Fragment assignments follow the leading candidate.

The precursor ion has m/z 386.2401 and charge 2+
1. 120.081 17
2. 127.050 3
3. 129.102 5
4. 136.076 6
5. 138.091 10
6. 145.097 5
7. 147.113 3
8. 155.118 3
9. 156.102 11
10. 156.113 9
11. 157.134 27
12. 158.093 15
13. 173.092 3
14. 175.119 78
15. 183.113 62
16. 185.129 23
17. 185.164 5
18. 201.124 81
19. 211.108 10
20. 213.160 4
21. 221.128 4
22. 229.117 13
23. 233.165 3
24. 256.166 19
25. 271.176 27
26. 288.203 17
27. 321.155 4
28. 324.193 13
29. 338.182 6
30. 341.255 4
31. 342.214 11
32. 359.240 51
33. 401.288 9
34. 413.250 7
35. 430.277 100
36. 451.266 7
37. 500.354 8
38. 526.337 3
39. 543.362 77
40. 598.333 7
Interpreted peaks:
internal-LA-CO 157.13
y1-NH3 158.09
y1 175.12
internal-LA 185.13
internal-VL-CO 185.16
a2 201.12
b2-H2O 211.11
internal-VL 213.16
b2 229.12
internal-LAA 256.17
y2-NH3 271.18
y2 288.20
b3-H2O 324.19
y3-NH3 342.21
y3 359.24
y4-NH3 413.25
y4 430.28
y5-NH3 526.34
y5 543.36
Peptide: EVLAAIR
Conf.: very high
Other possibilities: none
Mods: none | Chemical formula: C34H62N10O10 | Calculated monoisotopic mass: 770.4650 Da | Precursor mass error: +0.8 ppm | Explained intensity: 76% | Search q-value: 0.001 | From protein: Methyl-accepting chemotaxis protein (TDE_2270, Q73KE8) | Taxon: Treponema denticola | Measured neutral mass: 770.466 Da

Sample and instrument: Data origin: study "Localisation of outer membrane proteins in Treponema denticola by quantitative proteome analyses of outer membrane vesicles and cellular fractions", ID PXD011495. The sample derives from Treponema denticola ATCC 35405. The sample: strain: ATCC 35405. The sample was digested using trypsin. Instrument used: Q Exactive. Fragmentation used: HCD.